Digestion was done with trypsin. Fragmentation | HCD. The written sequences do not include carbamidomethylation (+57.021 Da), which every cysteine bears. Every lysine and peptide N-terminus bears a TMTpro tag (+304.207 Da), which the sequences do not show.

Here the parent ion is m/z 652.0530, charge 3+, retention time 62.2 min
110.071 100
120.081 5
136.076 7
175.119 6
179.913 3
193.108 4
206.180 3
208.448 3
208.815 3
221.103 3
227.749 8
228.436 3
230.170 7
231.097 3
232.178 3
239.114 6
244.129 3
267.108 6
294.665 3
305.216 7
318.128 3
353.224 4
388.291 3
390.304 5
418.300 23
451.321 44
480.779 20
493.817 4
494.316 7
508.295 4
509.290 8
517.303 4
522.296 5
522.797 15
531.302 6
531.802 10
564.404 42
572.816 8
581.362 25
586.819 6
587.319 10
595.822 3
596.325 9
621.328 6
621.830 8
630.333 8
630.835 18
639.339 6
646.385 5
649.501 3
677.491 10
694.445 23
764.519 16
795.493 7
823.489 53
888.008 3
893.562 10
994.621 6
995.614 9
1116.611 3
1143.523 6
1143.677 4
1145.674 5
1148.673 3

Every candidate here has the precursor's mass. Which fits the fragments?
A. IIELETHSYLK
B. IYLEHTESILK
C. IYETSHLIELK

B: IYLEHTESILK. b and y ions matched: 3 for A, 13 for B and 4 for C.

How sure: 0.99
Assigned peaks:
ion	m/z
y(1)	451.32
y(2)	564.40
y(3)	677.49
y(4)	764.52
y(5)	893.56
b(1)	418.30
b(2)	581.36
b(3)	694.45
b(4)	823.49
b(5)++	480.78
b(6)++	531.30
b(7)++	595.82
b(8)++	639.34
b(6)-H2O++	522.30
b(7)-H2O++	586.82
b(8)-H2O++	630.33
a(1)	390.30
a(4)	795.49
prec-NH3+++	646.39
internal HT-H2O	221.10
internal TE	231.10
internal HT	239.11
internal EH	267.11
internal TES	318.13
imm H	110.07
imm Y	136.08
intact tag	305.22